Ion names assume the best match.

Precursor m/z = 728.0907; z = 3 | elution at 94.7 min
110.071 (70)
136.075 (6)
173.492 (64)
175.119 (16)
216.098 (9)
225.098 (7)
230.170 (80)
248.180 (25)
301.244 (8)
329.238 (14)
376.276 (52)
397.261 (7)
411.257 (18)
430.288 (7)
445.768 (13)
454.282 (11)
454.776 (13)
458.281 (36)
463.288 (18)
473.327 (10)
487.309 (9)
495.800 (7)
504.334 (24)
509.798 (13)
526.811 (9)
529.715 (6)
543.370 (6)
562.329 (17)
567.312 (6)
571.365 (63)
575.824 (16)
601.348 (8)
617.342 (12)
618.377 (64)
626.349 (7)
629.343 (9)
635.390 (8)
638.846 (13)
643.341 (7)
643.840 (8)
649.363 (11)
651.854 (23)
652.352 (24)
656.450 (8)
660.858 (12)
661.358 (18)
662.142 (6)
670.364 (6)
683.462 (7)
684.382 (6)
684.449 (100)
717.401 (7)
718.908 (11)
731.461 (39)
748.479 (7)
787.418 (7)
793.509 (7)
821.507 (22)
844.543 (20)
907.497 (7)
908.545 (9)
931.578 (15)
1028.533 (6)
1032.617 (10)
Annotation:
  684.449 b4+
  230.170 cleaved tag
  110.071 immonium H
  618.377 y3+
  571.365 b3+
  376.276 y1+
  731.461 y4+
  458.281 b2+
  504.334 y2+
  821.507 b5+
  844.543 y5+
  661.358 b10-H2O++ M+1
  411.257 b5++
  575.824 b8++
  931.578 y6+
  329.238 b1+
  509.798 b7-H2O++
  454.776 b6++
  445.768 b6-H2O++
  660.858 b10-H2O++
  617.342 b9-H2O++
  1032.617 y7+
  216.098 internal SQ
  908.545 b6+
  487.309 y2-NH3+
  301.244 a1+
  656.450 a4+
  601.348 y3-NH3+
  626.349 b9++
  717.401 b11-H2O++
  793.509 a5+
  225.098 internal HS
  430.288 a2+
  567.312 b8-NH3++
  543.370 a3+
Best match: [+229.1629]-VQ[+0.9840]LLHSQNTSLINQK[+229.1629] (0.99)
Modifications: a TMT 6/10/11-plex tag on the N-terminus, deamidation on Q2 and a TMT 6/10/11-plex tag on K15; Backbone bonds with an ion: 13 of 14; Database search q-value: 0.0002; Precursor neutral mass: 2181.250 Da; Stretches of unproven order: Q7-N8

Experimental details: The sample was taken from Sus scrofa domesticus. Protease used: trypsin. Precursors were fragmented using HCD; instrument: Orbitrap Fusion.